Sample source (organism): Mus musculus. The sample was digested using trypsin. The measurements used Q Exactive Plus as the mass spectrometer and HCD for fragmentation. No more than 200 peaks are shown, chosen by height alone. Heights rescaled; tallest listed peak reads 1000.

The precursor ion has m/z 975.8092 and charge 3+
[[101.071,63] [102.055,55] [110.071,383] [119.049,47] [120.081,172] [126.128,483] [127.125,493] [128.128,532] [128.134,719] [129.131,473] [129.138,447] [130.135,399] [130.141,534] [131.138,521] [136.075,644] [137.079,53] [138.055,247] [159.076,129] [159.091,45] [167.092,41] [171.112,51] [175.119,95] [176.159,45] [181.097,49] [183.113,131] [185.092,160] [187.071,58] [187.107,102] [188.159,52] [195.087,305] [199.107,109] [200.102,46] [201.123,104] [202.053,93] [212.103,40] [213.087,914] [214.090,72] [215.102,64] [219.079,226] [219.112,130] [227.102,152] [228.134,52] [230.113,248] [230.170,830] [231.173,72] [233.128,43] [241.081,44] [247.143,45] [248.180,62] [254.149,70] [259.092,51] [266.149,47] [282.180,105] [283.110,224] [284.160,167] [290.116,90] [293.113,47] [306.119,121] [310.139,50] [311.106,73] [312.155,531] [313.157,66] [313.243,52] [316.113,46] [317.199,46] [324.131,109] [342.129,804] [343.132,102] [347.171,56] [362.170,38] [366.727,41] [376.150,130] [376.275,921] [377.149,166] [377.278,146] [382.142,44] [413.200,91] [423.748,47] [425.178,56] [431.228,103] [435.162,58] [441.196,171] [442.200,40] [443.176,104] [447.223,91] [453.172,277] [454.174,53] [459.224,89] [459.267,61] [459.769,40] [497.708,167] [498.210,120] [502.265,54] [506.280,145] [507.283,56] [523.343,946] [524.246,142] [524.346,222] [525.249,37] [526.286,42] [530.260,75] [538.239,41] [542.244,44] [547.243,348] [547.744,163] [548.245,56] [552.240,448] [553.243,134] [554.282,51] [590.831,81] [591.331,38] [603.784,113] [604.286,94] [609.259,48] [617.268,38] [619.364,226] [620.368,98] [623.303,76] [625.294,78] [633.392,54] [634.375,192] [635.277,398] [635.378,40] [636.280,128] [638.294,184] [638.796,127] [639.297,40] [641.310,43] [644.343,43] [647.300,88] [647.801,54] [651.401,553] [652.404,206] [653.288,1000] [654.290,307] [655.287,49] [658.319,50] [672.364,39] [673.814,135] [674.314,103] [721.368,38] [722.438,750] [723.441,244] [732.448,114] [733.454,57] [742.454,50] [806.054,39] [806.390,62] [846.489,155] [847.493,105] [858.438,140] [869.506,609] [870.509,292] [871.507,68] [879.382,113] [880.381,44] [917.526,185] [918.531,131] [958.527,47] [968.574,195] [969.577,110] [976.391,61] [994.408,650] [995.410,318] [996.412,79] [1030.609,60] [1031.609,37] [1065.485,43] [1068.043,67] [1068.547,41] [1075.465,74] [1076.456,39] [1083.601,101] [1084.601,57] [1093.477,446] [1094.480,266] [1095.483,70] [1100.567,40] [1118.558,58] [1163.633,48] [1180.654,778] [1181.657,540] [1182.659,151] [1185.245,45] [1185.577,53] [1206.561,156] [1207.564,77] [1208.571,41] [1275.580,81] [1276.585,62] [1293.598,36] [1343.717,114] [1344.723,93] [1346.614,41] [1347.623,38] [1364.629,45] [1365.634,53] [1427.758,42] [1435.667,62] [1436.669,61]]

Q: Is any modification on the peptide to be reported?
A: Yep: oxidation on M15 and a TMT 6/10/11-plex tag on K24.

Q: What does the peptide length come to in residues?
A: The peptide is 24 residues long.

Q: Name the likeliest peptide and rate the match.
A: HGEEVTPEDVLSAAM[+15.9949]YPDVFAQFK[+229.1629]
Est. probability: 0.99

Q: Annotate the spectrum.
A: imm(Q) 101.071, imm(E) 102.055, imm(H) 110.071, imm(F) 120.081, reporter 126.128, reporter 127.125, reporter 128.128, reporter 128.134, reporter 129.131, reporter 129.138, reporter 130.135, reporter 130.141, reporter 131.138, imm(Y) 136.075, imm(Y) M+1 137.079, internal SA 159.076, a2 167.092, internal TP-CO 171.112, internal TP-H2O 181.097, internal VT-H2O 183.113, internal PD-CO 185.092, internal GE 187.071, internal DV-CO 187.107, b2 195.087, internal TP 199.107, internal AQ 200.102, internal VT 201.123, internal SAA-H2O 212.103, internal PD 213.087, internal PD M+1 214.090, internal DV 215.102, internal AM[+15.9949] 219.079, internal FA 219.112, internal PE 227.102, internal SAA 230.113, tag ion 230.170, tag ion M+1 231.173, internal EE-H2O 241.081, internal VF 247.143, internal EE 259.092, internal M[+15.9949]Y-CO 283.110, internal AAM[+15.9949] 290.116, b3-H2O 306.119, internal M[+15.9949]Y 311.106, internal PDV 312.155, internal PDV M+1 313.157, internal GEE 316.113, b3 324.131, internal PED 342.129, internal PED M+1 343.132, internal FAQ 347.171, internal DVF 362.170, internal YPD 376.150, y1 376.275, internal SAAM[+15.9949] 377.149, y1 M+1 377.278, internal AM[+15.9949]Y 382.142, a4 425.178, b4-H2O 435.162, internal PEDV 441.196, internal PEDV M+1 442.200, internal TPED 443.176, b4 453.172, b4 M+1 454.174, internal PDVF 459.224, b9++ 497.708, b9++ M+1 498.210, y2 523.343, a5 524.246, y2 M+1 524.346, a5 M+1 525.249, internal PDVFA 530.260, b10-H2O++ 538.239, b10++ 547.243, b10++ M+1 547.744, b10++ M+2 548.245, b5 552.240, b5 M+1 553.243, internal PEDVL 554.282, y8++ 590.831, y8++ M+1 591.331, b11++ 603.784, b11++ M+1 604.286, a6 625.294, y3-H2O 633.392, y3-NH3 634.375, b6-H2O 635.277, y3-NH3 M+1 635.378, b6-H2O M+1 636.280, b12-H2O++ 638.294, b12-H2O++ M+1 638.796, b12-H2O++ M+2 639.297, internal PEDVLS 641.310, b12++ 647.300, b12++ M+1 647.801, y3 651.401, y3 M+1 652.404, b6 653.288, b6 M+1 654.290, b6 M+2 655.287, internal PDVFAQ 658.319, y9++ 672.364, b13-H2O++ 673.814, b13-H2O++ M+1 674.314, y4 722.438, y4 M+1 723.441, y5 869.506, y5 M+1 870.509, y5 M+2 871.507, b8 879.382, b8 M+1 880.381, y6 968.574, y6 M+1 969.577, b9 994.408, b9 M+1 995.410, b9 M+2 996.412, a10 1065.485, b10-H2O 1075.465, y7 1083.601, y7 M+1 1084.601, b10 1093.477, b10 M+1 1094.480, b10 M+2 1095.483, y8-NH3 1163.633, y8 1180.654, y8 M+1 1181.657, y8 M+2 1182.659, b11 1206.561, b11 M+1 1207.564, b11 M+2 1208.571, b23++ 1275.580, b12 1293.598, y9 1343.717, y9 M+1 1344.723, b13-H2O 1346.614, b13-H2O M+1 1347.623, b13 1364.629, b13 M+1 1365.634, b14 1435.667, b14 M+1 1436.669